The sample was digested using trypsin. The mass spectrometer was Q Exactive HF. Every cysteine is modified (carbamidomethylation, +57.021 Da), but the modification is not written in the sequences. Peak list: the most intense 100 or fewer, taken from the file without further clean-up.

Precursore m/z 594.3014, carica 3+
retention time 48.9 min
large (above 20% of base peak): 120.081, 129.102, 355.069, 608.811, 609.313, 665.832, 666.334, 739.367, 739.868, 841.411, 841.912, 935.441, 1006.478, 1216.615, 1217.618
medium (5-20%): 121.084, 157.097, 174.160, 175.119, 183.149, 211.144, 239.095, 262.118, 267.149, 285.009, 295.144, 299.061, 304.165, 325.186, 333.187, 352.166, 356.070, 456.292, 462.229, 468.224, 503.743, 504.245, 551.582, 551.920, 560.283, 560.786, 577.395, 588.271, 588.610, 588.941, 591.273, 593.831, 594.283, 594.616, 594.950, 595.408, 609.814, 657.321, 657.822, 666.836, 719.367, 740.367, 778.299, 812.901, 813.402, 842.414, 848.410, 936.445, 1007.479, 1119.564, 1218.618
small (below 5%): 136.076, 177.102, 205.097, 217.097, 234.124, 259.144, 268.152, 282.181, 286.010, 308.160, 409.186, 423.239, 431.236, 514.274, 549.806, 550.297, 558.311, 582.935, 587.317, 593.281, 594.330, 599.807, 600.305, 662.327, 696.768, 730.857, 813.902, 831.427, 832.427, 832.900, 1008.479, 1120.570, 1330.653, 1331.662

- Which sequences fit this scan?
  {"VGFFNPIASEKEEGTR": 0.99}

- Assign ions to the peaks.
  608.811 -> y11 2+, 120.081 -> F immonium, 609.313 -> y11 2+ isotope, 665.832 -> y12 2+, 841.912 -> y15 2+ isotope, 841.411 -> y15 2+, 1006.478 -> y9, 739.367 -> y13 2+, 1216.615 -> y11, 935.441 -> y8, 129.102 -> a2, 666.334 -> y12 2+ isotope, 739.868 -> y13 2+ isotope, 1217.618 -> y11 isotope, 267.149 -> int. FF-CO, 842.414 -> y15 2+ 2nd isotope, 183.149 -> int. PI-CO, 1007.479 -> y9 isotope, 812.901 -> y14 2+, 609.814 -> y11 2+ 2nd isotope, 503.743 -> y9 2+, 262.118 -> int. FN, 657.321 -> y12-NH3 2+, 157.097 -> b2, 304.165 -> b3, 333.187 -> y3, 813.402 -> y14 2+ isotope, 591.273 -> y5, 719.367 -> y6, 740.367 -> y13 2+ 2nd isotope, 936.445 -> y8 isotope, 462.229 -> y4, 666.836 -> y12 2+ 2nd isotope, 1119.564 -> y10, 295.144 -> int. FF, 504.245 -> y9 2+ isotope, 211.144 -> int. PI, 468.224 -> y8 2+, 657.822 -> y12-NH3 2+ isotope, 325.186 -> int. NPI, 352.166 -> int. GFF, 848.410 -> y7, 1218.618 -> y11 2nd isotope, 175.119 -> y1, 121.084 -> F immonium isotope, 560.786 -> y10 2+ isotope, 560.283 -> y10 2+, 177.102 -> int. GF-CO, 409.186 -> int. FFN, 282.181 -> int. PIA, 205.097 -> int. GF, 832.900 -> y15-NH3 2+, 813.902 -> y14 2+ 2nd isotope, 662.327 -> b6, 730.857 -> y13-NH3 2+, 1330.653 -> y12, 1008.479 -> y9 2nd isotope, 1120.570 -> y10 isotope, 234.124 -> int. FN-CO, 268.152 -> int. FF-CO isotope, 599.807 -> y11-H2O 2+, 1331.662 -> y12 isotope, 600.305 -> y11-H2O 2+ isotope

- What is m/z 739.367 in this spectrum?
  The ion y13 2+ gives the peak at m/z 739.367; it corresponds to the last 13 residues (FNPIASEKEEGTR), charge 2+.

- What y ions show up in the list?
  y1, y3, y4, y5, y6, y7, y8, y9, y10, y11, y12, y13, y14 and y15.

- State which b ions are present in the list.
  b2, b3 and b6.

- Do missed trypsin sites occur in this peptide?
  The peptide has 1, after K11.